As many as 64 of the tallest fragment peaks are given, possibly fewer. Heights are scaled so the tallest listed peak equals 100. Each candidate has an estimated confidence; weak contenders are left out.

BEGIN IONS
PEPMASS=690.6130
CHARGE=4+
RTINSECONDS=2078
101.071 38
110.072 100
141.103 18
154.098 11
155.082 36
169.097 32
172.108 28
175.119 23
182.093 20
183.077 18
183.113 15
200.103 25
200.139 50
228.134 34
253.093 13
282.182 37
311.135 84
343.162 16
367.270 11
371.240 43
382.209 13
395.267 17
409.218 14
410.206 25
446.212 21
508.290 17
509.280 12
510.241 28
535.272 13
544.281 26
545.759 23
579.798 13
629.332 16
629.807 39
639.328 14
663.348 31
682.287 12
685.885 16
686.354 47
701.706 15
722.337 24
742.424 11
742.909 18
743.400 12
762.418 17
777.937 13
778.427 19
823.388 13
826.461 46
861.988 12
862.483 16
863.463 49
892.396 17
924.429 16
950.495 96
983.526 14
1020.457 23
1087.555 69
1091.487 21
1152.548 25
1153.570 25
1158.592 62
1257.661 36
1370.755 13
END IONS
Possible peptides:
* QAQVVMHDQAPALIVAHSTVYEPVR - firm
Monoisotopic mass: 2758.4225 Da
Precursor error: +0.2 ppm
Matched intensity: 83%
Bond coverage: 17 of 24
Neutral mass: 2758.423 Da
Residues whose order the peaks leave open: Q1-A2, Q3-M6, D8-Q9, Y21-E22, P23-V24
Identified fragments: a1 = 101.071, immonium H = 110.072, AP-CO internal = 141.103, AP internal = 169.097, a2 = 172.108, y1 = 175.119, b2-H2O = 182.093, b2-NH3 = 183.077, b2 = 200.103, QV-CO internal = 200.139, QV internal = 228.134, HD internal = 253.093, PAL internal = 282.182, b3-NH3 = 311.135, y3 = 371.240, PALI internal = 395.267, b4-H2O = 409.218, b4-NH3 = 410.206, b8-H2O^2 = 446.212, b5-H2O = 508.290, b9-H2O^2 = 510.241, y9-H2O^2 = 535.272, y9^2 = 544.281, b10-H2O^2 = 545.759, y10^2 = 579.798, y11^2 = 629.332, b12-H2O^2 = 629.807, b6-H2O = 639.328, y5 = 663.348, precursor-NH3^4 = 686.354, y19^3 = 701.706, y13^2 = 742.424, y6 = 762.418, y14^2 = 777.937, y15^2 = 826.461, y16^2 = 861.988, y16^2 iso1 = 862.483, y7 = 863.463, b8-NH3 = 892.396, y8 = 950.495, y18^2 = 983.526, b9-NH3 = 1020.457, y9 = 1087.555, b10-NH3 = 1091.487, y10 = 1158.592, y11 = 1257.661, y12 = 1370.755

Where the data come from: Protease: trypsin. Mass spectrometer used: Q Exactive.